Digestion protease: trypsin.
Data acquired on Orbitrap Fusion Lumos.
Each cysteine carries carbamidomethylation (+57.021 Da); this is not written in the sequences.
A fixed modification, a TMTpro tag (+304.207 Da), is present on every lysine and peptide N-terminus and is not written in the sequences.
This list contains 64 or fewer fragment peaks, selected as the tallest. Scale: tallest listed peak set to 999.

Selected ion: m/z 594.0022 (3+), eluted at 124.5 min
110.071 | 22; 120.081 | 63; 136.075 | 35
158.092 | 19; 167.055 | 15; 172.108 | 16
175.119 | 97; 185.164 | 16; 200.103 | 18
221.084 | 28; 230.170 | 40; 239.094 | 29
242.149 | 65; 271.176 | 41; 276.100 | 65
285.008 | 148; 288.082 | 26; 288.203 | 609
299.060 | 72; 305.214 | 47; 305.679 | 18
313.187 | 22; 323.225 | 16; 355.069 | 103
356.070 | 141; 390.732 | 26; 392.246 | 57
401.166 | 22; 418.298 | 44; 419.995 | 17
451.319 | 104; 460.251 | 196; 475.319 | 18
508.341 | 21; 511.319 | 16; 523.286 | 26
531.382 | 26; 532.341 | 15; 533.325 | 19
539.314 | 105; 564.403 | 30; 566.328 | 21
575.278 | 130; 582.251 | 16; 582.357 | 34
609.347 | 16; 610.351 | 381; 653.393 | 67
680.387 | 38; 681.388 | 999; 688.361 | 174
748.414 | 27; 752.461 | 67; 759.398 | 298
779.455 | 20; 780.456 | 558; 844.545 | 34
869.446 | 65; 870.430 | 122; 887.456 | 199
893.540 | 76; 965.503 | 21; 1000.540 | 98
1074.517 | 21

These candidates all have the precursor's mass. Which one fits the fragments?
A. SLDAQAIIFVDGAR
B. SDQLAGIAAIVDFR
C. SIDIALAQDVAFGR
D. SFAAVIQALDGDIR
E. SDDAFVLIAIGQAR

The answer is SFAAVIQALDGDIR, option D.

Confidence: 0.99
Peak annotations: F immonium at 120.08, y1-NH3 at 158.09, int. QA-CO at 172.11, y1 at 175.12, int. QA at 200.10, int. IQ at 242.15, y2-NH3 at 271.18, int. DGD at 288.08, y2 at 288.20, cleaved tag at 305.21, int. IQA at 313.19, b1 at 392.25, int. LDGD at 401.17, y4 at 460.25, a2 at 511.32, b2 at 539.31, y5 at 575.28, a3 at 582.36, b3 at 610.35, a4 at 653.39, b4 at 681.39, y6 at 688.36, a5 at 752.46, y7 at 759.40, b5 at 780.46, y8-H2O at 869.45, y8-NH3 at 870.43, y8 at 887.46, b6 at 893.54, y9 at 1000.54